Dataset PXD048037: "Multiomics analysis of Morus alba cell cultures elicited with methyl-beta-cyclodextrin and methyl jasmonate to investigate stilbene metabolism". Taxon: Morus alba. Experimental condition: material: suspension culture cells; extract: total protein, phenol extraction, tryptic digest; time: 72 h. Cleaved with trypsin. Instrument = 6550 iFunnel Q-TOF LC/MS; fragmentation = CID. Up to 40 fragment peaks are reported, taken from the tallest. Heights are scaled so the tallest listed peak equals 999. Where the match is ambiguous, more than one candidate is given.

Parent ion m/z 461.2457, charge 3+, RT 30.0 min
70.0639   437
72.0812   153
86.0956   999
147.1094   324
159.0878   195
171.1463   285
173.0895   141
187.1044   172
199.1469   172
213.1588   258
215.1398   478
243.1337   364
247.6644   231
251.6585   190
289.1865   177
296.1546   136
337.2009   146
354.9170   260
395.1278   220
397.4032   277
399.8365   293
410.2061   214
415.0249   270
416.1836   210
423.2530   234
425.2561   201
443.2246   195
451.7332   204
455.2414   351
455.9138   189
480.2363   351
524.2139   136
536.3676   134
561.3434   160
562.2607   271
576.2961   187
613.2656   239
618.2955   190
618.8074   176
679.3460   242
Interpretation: RPDGEGPHIYLK - about even, 60%
Precursor neutral mass: 1380.715 Da
Labelled peaks: Imm-P (70.0639), Imm-L/I (86.0956), y5++ (337.2009), y3 (423.2530), precursor-H2O+++ (455.2414), b9++ (480.2363)